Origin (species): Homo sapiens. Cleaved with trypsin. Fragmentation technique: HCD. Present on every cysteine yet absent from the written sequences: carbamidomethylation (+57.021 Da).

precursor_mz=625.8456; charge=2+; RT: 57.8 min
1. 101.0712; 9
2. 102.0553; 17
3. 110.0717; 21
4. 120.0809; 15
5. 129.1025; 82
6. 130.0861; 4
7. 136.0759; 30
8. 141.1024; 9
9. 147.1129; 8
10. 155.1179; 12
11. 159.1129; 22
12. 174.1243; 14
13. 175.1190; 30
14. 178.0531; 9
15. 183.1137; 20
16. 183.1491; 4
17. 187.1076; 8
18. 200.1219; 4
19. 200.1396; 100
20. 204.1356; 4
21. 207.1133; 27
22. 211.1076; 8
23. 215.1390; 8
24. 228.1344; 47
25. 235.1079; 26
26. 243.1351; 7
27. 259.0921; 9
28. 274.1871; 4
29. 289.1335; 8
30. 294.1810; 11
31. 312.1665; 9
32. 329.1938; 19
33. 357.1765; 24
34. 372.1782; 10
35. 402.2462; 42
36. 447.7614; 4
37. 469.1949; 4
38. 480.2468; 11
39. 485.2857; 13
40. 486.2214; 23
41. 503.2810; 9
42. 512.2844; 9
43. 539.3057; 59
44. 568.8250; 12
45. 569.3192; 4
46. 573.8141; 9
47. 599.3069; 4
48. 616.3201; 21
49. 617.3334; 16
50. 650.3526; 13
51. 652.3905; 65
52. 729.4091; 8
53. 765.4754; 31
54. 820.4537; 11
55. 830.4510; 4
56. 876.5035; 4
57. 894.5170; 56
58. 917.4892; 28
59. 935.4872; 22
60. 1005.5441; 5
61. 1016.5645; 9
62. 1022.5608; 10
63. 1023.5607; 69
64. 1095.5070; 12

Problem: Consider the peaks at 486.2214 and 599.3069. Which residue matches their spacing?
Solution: A gap of 113.0855 fits leucine or isoleucine (L/I), residue mass 113.0841.

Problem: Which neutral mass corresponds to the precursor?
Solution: Subtract 1.00728 from the m/z and multiply the result by 2: 1249.677 Da.

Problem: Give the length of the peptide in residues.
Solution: Peptide length = 11 residues.

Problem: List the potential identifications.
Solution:
  NLQ(+0.98)EILHGAVR	secure

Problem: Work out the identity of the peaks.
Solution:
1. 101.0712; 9 ?
2. 102.0553; 17 immonium E
3. 110.0717; 21 immonium H
4. 120.0809; 15 ?
5. 129.1025; 82 ?
6. 130.0861; 4 ?
7. 136.0759; 30 ?
8. 141.1024; 9 ?
9. 147.1129; 8 ?
10. 155.1179; 12 ?
11. 159.1129; 22 ?
12. 174.1243; 14 ?
13. 175.1190; 30 y1
14. 178.0531; 9 ?
15. 183.1137; 20 ?
16. 183.1491; 4 ?
17. 187.1076; 8 ?
18. 200.1219; 4 ?
19. 200.1396; 100 a2
20. 204.1356; 4 ?
21. 207.1133; 27 ?
22. 211.1076; 8 b2-NH3
23. 215.1390; 8 internal LQ(+0.98)-CO
24. 228.1344; 47 b2
25. 235.1079; 26 ?
26. 243.1351; 7 internal LQ(+0.98)
27. 259.0921; 9 internal Q(+0.98)E
28. 274.1871; 4 y2
29. 289.1335; 8 ?
30. 294.1810; 11 ?
31. 312.1665; 9 ?
32. 329.1938; 19 ?
33. 357.1765; 24 b3
34. 372.1782; 10 internal LQ(+0.98)E
35. 402.2462; 42 y4
36. 447.7614; 4 y8 2+
37. 469.1949; 4 b4-NH3
38. 480.2468; 11 b9-H2O 2+
39. 485.2857; 13 ?
40. 486.2214; 23 b4
41. 503.2810; 9 y9-H2O 2+
42. 512.2844; 9 y9 2+
43. 539.3057; 59 y5
44. 568.8250; 12 y10 2+
45. 569.3192; 4 ?
46. 573.8141; 9 ?
47. 599.3069; 4 b5
48. 616.3201; 21 ?
49. 617.3334; 16 precursor-NH3 2+
50. 650.3526; 13 ?
51. 652.3905; 65 y6
52. 729.4091; 8 ?
53. 765.4754; 31 y7
54. 820.4537; 11 ?
55. 830.4510; 4 ?
56. 876.5035; 4 y8-H2O
57. 894.5170; 56 y8
58. 917.4892; 28 ?
59. 935.4872; 22 ?
60. 1005.5441; 5 y9-H2O
61. 1016.5645; 9 ?
62. 1022.5608; 10 ?
63. 1023.5607; 69 y9
64. 1095.5070; 12 ?